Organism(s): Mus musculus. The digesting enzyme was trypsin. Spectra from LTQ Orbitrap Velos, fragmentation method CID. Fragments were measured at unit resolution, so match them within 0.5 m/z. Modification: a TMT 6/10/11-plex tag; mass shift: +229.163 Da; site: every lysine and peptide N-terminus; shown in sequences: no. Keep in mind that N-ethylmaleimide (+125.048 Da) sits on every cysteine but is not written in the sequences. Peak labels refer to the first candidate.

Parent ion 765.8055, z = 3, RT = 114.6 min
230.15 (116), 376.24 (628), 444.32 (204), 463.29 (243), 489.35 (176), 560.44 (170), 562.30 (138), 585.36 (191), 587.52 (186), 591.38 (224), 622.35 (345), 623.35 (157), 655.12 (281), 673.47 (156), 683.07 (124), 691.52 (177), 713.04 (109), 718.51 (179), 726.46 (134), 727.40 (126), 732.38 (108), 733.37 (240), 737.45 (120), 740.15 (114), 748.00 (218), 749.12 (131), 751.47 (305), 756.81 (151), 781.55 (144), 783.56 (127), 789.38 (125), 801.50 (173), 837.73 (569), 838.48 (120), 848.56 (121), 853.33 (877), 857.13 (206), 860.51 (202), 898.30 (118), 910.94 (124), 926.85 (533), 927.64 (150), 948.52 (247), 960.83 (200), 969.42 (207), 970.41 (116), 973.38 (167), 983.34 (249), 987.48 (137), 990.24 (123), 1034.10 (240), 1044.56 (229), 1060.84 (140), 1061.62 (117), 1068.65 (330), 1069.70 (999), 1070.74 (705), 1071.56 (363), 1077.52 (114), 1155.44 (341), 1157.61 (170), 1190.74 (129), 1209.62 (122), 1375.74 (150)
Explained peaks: 376.24 [y1 +K], 622.35 [y3 +FV], 737.45 [y4 +D], 655.12 [y7++ +LTK], 748.00 [y9++ +GE], 853.33 [y11++ +PL], 926.85 [y12++ +F], 983.34 [y13++ +I], 444.32 [b2 +TI], 591.38 [b3 +F], 801.50 [b5 +PL], 987.48 [b7 +GE], 837.73 [b11++], 910.94 [b12++ +F], 960.83 [b13++ +V], 783.56 [b5-H2O], 623.35 [y3 isotope]
Candidate: TIFPLGELTKDFVK (almost certain, 99%)
Mods: only the fixed ones | Elemental formula: C101[13C]12H182N19[15N]3O27 | Theoretical neutral mass: 2294.3858 Da | Mass error: +3.8 ppm | Intensity explained: 35% | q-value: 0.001 | Protein: Mitochondrial tRNA-specific 2-thiouridylase 1 (Trmu, Q9DAT5) | Protein positions: 188-201 | Taxon: Mus musculus | Order not shown by the fragments: P4-L5, G6-E7, L8-K10